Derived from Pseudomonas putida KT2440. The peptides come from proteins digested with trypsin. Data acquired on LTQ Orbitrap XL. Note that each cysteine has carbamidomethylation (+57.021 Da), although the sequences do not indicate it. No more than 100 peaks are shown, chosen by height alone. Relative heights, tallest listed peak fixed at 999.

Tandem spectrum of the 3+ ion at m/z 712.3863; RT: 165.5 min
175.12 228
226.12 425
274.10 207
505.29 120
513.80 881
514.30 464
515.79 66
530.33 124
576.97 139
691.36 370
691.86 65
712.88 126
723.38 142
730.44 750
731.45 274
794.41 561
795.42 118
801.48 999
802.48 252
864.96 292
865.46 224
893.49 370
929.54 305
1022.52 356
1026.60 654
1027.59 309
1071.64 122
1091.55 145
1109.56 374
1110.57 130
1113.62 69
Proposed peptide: SQSLHGLAVESPQASLELIR
Chance of being right: 0.99
Modified residues: none
Precursor mass error: -0.5 ppm
Explained intensity: 79%
Protein: Anthranilate phosphoribosyltransferase (trpD, Q88QR7)
Species: Pseudomonas putida
Neutral mass: 2134.137 Da
Order not fixed by the main ion series: S1-L7, S15-L16, E17-I19
Ion assignments: 175.12 (y1); 226.12 (internal PQ); 505.29 (y9-NH3²⁺); 513.80 (y9²⁺); 514.30 (y9²⁺ M+1); 530.33 (y4); 723.38 (b7); 730.44 (y6); 731.45 (y6 M+1); 794.41 (b8); 795.42 (b8 M+1); 801.48 (y7); 802.48 (y7 M+1); 893.49 (b9); 929.54 (y8); 1022.52 (b10); 1026.60 (y9); 1091.55 (b11-H2O); 1109.56 (b11); 1113.62 (y10)